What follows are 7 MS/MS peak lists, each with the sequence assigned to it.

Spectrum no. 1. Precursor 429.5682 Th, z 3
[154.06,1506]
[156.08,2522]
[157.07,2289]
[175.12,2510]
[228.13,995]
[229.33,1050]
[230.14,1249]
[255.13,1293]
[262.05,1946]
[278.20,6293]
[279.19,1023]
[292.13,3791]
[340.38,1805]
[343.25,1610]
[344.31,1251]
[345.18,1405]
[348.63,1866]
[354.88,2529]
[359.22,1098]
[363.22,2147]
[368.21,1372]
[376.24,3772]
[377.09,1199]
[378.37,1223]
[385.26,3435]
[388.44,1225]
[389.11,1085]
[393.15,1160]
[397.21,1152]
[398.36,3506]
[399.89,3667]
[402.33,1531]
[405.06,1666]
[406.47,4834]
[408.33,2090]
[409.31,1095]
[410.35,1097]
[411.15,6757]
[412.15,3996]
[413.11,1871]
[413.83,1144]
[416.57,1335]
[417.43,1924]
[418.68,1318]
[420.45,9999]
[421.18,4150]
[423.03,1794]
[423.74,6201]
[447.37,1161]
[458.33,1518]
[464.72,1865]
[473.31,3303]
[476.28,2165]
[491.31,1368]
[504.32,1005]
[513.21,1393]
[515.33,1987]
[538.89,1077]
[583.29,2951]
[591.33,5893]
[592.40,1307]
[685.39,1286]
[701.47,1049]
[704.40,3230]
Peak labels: 175.12 -> y1+ +R, 262.05 -> y2+ +S, 476.28 -> y4+ +TL, 591.33 -> y5+ +D, 704.40 -> y6+ +L, 421.18 -> y7++ +H, 464.72 -> y8++ +S, 359.22 -> b1+ +[TMT6plex]-E, 583.29 -> b3+ +SH, 292.13 -> b3++, 348.63 -> b4++ +L, 406.47 -> b5++ +D, 513.21 -> b7++ +TL, 423.74 -> prec-H2O+++, 592.40 -> y5+ 13C
Putative peptide: [TMT6plex]-ESHLDTLSR
ID confidence: confident
Elemental formula: C51[13C]4H92N15[15N]O19; Mass error: -0.1 ppm; Share of listed intensity explained: 30%; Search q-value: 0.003; From protein: FAST kinase domain-containing protein 3, mitochondrial (FASTKD3, Q14CZ7); Location: 482-490

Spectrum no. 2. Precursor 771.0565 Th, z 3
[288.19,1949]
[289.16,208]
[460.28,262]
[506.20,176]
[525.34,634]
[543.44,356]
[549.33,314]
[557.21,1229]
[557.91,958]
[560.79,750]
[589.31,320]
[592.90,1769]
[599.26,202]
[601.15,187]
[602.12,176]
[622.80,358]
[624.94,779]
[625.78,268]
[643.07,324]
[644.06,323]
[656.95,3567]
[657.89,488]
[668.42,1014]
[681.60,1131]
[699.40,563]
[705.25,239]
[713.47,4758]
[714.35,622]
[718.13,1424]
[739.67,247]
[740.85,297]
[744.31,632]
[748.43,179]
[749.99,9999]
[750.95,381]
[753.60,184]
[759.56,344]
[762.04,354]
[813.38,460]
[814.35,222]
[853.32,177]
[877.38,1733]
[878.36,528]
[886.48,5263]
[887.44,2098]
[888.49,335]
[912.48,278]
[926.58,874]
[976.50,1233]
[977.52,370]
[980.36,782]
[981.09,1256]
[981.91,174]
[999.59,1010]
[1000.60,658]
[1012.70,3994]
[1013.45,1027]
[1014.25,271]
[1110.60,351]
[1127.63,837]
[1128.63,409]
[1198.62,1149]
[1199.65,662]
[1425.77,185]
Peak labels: 288.19 -> y2+ +LR, 460.28 -> y4+ +GD, 589.31 -> y5+ +E, 886.48 -> y8+ +PSL, 999.59 -> y9+ +L, 1127.63 -> y10+ +Q, 1198.62 -> y11+ +A, 668.42 -> y12++ +H, 718.13 -> y13++ +V, 506.20 -> b2+ +[TMT6plex]-M[Oxidation]E, 748.43 -> b6+, 877.38 -> b7+ +E, 976.50 -> b8+ +V, 557.21 -> b9++ +H, 592.90 -> b10++ +A, 656.95 -> b11++ +Q, 1425.77 -> b12+ +L, 713.47 -> b12++, 762.04 -> b13++ +P, 926.58 -> b16++ +SLE, 1012.70 -> b18++ +GD, 1110.60 -> y10-NH3+, 878.36 -> b7+ 13C, 887.44 -> y8+ 13C, 977.52 -> b8+ 13C, 1000.60 -> y9+ 13C, 1128.63 -> y10+ 13C, 1199.65 -> y11+ 13C
Putative peptide: [TMT6plex]-M[Oxidation]EGGGAEVHAQLPSLEGDLR
ID confidence: confident
Elemental formula: C94[13C]4H160N27[15N]O34S; Mass error: -0.0 ppm; Share of listed intensity explained: 60%; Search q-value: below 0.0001; From protein: Neuroblast differentiation-associated protein AHNAK (AHNAK, Q09666); Location: 5248-5267

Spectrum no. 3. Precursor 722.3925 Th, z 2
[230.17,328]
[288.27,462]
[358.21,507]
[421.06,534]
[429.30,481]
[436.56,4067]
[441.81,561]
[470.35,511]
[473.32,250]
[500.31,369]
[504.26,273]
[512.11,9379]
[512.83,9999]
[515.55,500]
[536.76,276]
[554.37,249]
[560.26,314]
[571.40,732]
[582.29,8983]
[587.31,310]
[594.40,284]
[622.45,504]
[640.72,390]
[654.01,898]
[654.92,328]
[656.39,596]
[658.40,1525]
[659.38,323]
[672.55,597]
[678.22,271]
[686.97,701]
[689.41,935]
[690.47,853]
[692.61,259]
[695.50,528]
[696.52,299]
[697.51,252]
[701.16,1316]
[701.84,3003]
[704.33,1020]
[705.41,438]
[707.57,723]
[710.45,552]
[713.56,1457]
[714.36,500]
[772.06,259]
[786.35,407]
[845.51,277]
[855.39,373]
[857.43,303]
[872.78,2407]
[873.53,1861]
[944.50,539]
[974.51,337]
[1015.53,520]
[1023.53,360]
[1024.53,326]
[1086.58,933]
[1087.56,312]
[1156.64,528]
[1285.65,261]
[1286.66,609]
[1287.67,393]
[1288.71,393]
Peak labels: 288.27 -> y2+ +LR, 571.40 -> y5+ +PGE, 786.35 -> y7+ +SQ, 857.43 -> y8+ +A, 944.50 -> y9+ +S, 1015.53 -> y10+ +A, 1086.58 -> y11+ +A, 358.21 -> b1+ +[TMT6plex]-Q, 429.30 -> b2+ +A, 500.31 -> b3+ +A, 587.31 -> b4+ +S, 658.40 -> b5+ +A, 873.53 -> b7+ +SQ, 1156.64 -> b10+ +PGE, 554.37 -> y5-NH3+, 855.39 -> b7-H2O+, 845.51 -> a7+, 713.56 -> prec-H2O++, 659.38 -> b5+ 13C, 1087.56 -> y11+ 13C
Putative peptide: [TMT6plex]-QAASASQPGELR
ID confidence: fairly confident
Elemental formula: C57[13C]4H103N18[15N]O21; Mass error: +1.7 ppm; Share of listed intensity explained: 18%; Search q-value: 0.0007; From protein: Bridge-like lipid transfer protein family member 1 (BLTP1, Q2LD37); Location: 3521-3532

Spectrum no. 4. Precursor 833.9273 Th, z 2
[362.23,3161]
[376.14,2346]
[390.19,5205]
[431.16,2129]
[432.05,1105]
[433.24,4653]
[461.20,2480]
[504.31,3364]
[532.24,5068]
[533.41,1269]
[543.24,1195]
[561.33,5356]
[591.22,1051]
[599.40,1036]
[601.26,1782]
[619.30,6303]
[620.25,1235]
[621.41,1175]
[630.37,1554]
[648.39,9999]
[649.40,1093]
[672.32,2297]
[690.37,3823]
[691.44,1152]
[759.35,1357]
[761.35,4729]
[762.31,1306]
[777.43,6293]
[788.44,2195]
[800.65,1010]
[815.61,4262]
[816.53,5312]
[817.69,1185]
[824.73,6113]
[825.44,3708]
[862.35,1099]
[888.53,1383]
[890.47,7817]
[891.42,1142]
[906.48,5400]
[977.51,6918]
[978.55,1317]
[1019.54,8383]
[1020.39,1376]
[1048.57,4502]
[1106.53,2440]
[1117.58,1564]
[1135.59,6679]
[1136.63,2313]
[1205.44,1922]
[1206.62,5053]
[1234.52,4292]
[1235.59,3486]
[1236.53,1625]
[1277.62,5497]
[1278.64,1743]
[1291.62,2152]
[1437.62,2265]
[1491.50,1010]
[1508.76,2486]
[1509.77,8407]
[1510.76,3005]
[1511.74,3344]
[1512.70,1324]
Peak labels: 376.14 -> y1+ +K[TMT6plex], 561.33 -> y4+ +GAG, 648.39 -> y5+ +S, 777.43 -> y6+ +E, 906.48 -> y7+ +E, 977.51 -> y8+ +A, 1048.57 -> y9+ +A, 1135.59 -> y10+ +S, 1206.62 -> y11+ +A, 1277.62 -> y12+ +A, 390.19 -> b1+ +[TMT6plex]-C[Carbamidomethyl], 461.20 -> b2+ +A, 532.24 -> b3+ +A, 619.30 -> b4+ +S, 690.37 -> b5+ +A, 761.35 -> b6+ +A, 890.47 -> b7+ +E, 1019.54 -> b8+ +E, 1106.53 -> b9+ +S, 1234.52 -> b11+ +GA, 1291.62 -> b12+ +G, 759.35 -> y6-H2O+, 888.53 -> y7-H2O+, 1117.58 -> y10-H2O+, 601.26 -> b4-H2O+, 672.32 -> b5-H2O+, 362.23 -> a1+, 591.22 -> a4+, 433.24 -> a2+ or y2+, 504.31 -> y3+ or a3+, 630.37 -> y5-H2O+ or y12-H2O++, 824.73 -> prec-H2O++, 533.41 -> b3+ 13C, 620.25 -> b4+ 13C, 649.40 -> y5+ 13C, 691.44 -> b5+ 13C, 762.31 -> b6+ 13C, 891.42 -> b7+ 13C, 978.55 -> y8+ 13C, 1020.39 -> b8+ 13C, 1136.63 -> y10+ 13C, 1235.59 -> b11+ 13C, 1278.64 -> y12+ 13C
Putative peptide: [TMT6plex]-C[Carbamidomethyl]AASAAEESGAGK[TMT6plex]
ID confidence: confident
Elemental formula: C62[13C]8H117N17[15N]2O25S; Mass error: +0.2 ppm; Share of listed intensity explained: 75%; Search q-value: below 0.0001; From protein: SH2 domain-containing adapter protein B (SHB, Q15464); Location: 224-236

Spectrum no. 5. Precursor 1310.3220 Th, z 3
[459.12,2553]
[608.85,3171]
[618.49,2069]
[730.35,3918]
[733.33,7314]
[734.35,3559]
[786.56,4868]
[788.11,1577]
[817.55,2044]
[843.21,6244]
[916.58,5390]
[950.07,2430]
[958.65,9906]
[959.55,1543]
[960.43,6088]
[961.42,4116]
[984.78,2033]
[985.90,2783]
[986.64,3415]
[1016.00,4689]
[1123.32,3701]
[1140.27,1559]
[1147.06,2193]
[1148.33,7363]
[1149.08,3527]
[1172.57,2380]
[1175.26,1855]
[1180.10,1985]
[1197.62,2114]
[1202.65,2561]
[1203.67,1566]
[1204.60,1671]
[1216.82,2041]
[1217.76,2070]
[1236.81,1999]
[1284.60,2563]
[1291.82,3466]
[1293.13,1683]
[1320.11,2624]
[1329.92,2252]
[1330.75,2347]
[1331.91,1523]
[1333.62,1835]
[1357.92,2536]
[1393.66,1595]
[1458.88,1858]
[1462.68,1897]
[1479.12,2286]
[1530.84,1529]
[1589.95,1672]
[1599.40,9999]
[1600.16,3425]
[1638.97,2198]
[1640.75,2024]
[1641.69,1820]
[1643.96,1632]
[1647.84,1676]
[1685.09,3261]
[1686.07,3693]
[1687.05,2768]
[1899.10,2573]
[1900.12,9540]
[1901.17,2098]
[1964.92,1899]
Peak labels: 733.33 -> y6+, 960.43 -> y8+ +NI, 958.65 -> y17++, 1016.00 -> y18++ +D, 1123.32 -> y20++ +DV, 817.55 -> b5+, 916.58 -> b6+ +V, 1216.82 -> b9+ +SNV, 608.85 -> b9++, 1329.92 -> b10+ +I, 1458.88 -> b11+ +E, 786.56 -> b12++ +L, 1685.09 -> b13+ +L, 843.21 -> b13++, 1899.10 -> b15+ +DV, 1589.95 -> b27-H2O++, 734.35 -> y6+ 13C, 961.42 -> y8+ 13C, 1330.75 -> b10+ 13C
Putative peptide: [TMT6plex]-TLPYLVSNVIELLDVDPNDQEEDGANIDLDSQR
ID confidence: fairly confident
Elemental formula: C166[13C]4H271N42[15N]O63; Mass error: +0.3 ppm; Share of listed intensity explained: 39%; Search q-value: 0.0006; From protein: 26S proteasome regulatory subunit 6A (PSMC3, P17980); Location: 85-117

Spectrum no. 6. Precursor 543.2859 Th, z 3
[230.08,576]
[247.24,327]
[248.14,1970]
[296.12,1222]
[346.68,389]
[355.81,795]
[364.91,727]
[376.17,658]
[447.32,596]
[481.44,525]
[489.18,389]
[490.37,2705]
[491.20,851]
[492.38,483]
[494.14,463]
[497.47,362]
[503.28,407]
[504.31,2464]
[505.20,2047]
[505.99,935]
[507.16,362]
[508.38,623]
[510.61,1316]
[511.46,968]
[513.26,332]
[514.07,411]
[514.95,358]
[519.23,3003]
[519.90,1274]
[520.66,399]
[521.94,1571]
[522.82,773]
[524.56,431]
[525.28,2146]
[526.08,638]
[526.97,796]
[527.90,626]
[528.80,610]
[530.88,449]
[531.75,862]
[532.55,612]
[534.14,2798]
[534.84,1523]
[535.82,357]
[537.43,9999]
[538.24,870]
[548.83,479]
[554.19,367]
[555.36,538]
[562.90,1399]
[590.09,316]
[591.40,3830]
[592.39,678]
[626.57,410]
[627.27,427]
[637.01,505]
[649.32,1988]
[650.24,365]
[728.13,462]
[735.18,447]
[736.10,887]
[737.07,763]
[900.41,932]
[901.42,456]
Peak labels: 376.17 -> y1+ +K[TMT6plex], 447.32 -> y2+ +A, 504.31 -> y3+ +G, 591.40 -> y4+ +S, 296.12 -> y4++, 490.37 -> y8++, 489.18 -> b2+ +[TMT6plex]-C[Carbamidomethyl]V, 649.32 -> b3+ +C[Carbamidomethyl], 900.41 -> b6+ +PPG, 519.23 -> b7++ +H, 562.90 -> b8++ +S, 537.43 -> prec-H2O+++, 592.39 -> y4+ 13C, 650.24 -> b3+ 13C, 901.42 -> b6+ 13C
Putative peptide: [TMT6plex]-C[Carbamidomethyl]VC[Carbamidomethyl]PPGHSGAK[TMT6plex]
ID confidence: confident
Elemental formula: C63[13C]8H116N18[15N]2O19S2; Mass error: -1.1 ppm; Share of listed intensity explained: 45%; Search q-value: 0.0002; From protein: Protein jagged-1 (JAG1, P78504); Location: 844-854

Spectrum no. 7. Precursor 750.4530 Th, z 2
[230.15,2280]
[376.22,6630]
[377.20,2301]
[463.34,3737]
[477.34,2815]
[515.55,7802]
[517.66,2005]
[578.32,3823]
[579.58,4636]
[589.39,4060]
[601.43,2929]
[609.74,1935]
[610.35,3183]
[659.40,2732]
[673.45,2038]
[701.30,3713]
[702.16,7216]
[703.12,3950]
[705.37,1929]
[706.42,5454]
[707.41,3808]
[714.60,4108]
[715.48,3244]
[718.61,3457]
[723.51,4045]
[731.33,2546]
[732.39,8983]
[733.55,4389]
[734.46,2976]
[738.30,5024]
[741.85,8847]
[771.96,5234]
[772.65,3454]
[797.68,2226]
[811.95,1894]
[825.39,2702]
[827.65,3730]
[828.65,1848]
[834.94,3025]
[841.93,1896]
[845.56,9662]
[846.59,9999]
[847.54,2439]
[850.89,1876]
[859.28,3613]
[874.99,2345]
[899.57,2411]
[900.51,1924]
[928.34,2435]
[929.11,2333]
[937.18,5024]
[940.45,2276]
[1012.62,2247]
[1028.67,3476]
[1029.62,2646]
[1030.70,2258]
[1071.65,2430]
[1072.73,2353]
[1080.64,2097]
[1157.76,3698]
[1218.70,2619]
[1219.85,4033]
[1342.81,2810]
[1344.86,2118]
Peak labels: 515.55 -> y4+, 673.45 -> y6+ +AS, 899.57 -> y8+ +LL, 1028.67 -> y9+ +E, 1157.76 -> y10+ +E, 579.58 -> y10++, 601.43 -> b3+ +[TMT6plex]-IEE, 714.60 -> b4+ +L, 827.65 -> b5+ +L, 1080.64 -> b8-H2O+, 741.85 -> prec-H2O++, 828.65 -> b5+ 13C, 1029.62 -> y9+ 13C
Putative peptide: [TMT6plex]-IEELLASLLNR
ID confidence: fairly confident
Elemental formula: C64[13C]4H119N16[15N]O20; Mass error: -0.5 ppm; Share of listed intensity explained: 22%; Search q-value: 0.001; From protein: DNA polymerase iota (POLI, Q9UNA4); Location: 346-356

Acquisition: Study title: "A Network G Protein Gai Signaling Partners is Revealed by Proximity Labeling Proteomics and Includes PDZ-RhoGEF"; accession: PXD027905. Sample organism: Homo sapiens. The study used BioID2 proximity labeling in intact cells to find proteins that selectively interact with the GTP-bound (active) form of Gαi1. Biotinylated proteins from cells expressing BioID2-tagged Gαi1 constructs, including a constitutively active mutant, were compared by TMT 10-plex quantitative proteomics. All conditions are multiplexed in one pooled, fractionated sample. Protein cleavage by trypsin. Instrument used: Orbitrap Fusion. Fragmentation used: CID. MS2 resolution: low (0.5 m/z tolerance).